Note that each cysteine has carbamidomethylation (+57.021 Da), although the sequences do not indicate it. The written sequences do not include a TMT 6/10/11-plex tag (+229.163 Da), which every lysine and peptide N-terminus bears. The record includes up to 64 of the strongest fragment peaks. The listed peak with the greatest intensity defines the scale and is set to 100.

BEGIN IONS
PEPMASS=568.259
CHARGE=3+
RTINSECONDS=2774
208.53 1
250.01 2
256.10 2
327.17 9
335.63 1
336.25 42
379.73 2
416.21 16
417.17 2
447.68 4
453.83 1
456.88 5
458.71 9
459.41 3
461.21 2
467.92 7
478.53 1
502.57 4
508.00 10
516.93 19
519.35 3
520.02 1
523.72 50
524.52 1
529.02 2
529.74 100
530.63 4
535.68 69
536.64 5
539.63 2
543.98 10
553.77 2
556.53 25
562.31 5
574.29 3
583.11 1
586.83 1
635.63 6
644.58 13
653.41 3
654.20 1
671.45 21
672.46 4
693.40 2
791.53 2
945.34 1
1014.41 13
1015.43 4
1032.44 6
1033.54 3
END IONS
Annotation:
327.17: y7-H2O^2
336.25: y7^2
416.21: y4
417.17: y4 iso1
447.68: y10-H2O^2
456.88: y10^2
467.92: b8-H3PO4^2
508.00: b8-H2O^2
516.93: b8^2
519.35: b3-H2O
535.68: parent-H3PO4^3
556.53: b9-H2O^2
562.31: parent-H2O^3
574.29: y6
653.41: y7-H2O
671.45: y7
693.40: b5-H3PO4
791.53: b5
1014.41: b8-H2O
1015.43: b8-H2O iso1
1032.44: b8
1033.54: b8 iso1
Candidate sequences:
1. SGYSS[+79.9663]PGSPGTPGSR, low, 55%
2. S[+79.9663]GYSSPGSPGTPGSR, very low, 20%
3. SGYS[+79.9663]SPGSPGTPGSR, very low, 15%
4. SGY[+79.9663]SSPGSPGTPGSR, very low, 10%
Source protein: Microtubule-associated protein tau (Mapt, P10637)
Residues: 487-501
Species: Mus musculus

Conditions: Organism(s): Mus musculus. Striatum lysed in RIPA, acetone precipitated, reduced/alkylated, trypsin digested, TMT labelled and pooled; phosphopeptides enriched with Fe-NTA; nanoLC on PepMap C18 (240 min gradient), Orbitrap Fusion SPS-MS3. Experimental condition: material: striatum; treatment: L-DOPA; extract: phosphopeptide enrichment (Fe-NTA). Protease: trypsin. The instrument in this experiment was Orbitrap Fusion; ions were fragmented by CID. Low-resolution MS/MS; allow 0.5 m/z on fragment masses.